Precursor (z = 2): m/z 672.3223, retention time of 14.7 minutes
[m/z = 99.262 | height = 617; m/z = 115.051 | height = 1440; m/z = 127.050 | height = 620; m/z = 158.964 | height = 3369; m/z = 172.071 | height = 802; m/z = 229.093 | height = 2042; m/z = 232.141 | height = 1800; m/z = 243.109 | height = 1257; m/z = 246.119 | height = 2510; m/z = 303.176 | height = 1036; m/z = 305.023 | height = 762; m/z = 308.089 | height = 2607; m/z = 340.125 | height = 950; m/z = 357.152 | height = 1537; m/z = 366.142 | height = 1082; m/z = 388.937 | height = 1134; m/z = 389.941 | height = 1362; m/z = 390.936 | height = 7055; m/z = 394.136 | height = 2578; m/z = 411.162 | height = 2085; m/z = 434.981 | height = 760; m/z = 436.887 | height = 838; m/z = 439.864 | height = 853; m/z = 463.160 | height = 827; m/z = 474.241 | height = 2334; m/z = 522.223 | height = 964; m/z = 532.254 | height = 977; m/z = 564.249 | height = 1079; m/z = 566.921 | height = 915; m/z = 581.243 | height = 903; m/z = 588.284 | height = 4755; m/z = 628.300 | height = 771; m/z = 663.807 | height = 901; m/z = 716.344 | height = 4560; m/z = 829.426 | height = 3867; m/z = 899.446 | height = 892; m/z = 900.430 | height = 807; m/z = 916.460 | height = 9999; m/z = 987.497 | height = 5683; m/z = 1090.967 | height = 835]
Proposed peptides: {"GGNQASLQNGNAGR": "99%"}
PTMs: none | Theoretical neutral mass: 1342.6338 Da | Precursor error: -2.8 ppm | Measured neutral mass: 1342.630 Da | Residues the ladder does not order: G10-N11, G13-R14
Interpreted peaks:
115.051 → b2
172.071 → int(GN)
229.093 → b3
232.141 → y2
243.109 → int(NQ)
303.176 → y3
340.125 → b4-NH3
357.152 → b4
411.162 → b5-NH3
474.241 → y5
588.284 → y6
628.300 → b7
663.807 → precursor-NH3^2
716.344 → y7
829.426 → y8
916.460 → y9
987.497 → y10

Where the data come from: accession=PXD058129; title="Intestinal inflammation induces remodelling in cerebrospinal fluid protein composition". Organism: Mus musculus. Mice with colitis induced by dextran sodium sulfate were compared with control mice to test how peripheral intestinal inflammation changes cerebrospinal fluid protein composition. Label-free proteomics was run on single-animal CSF samples. Sample details: material: cerebrospinal fluid; extract: ENRICH-iST bead enrichment. The protease used was trypsin. Acquisition was done on Q Exactive.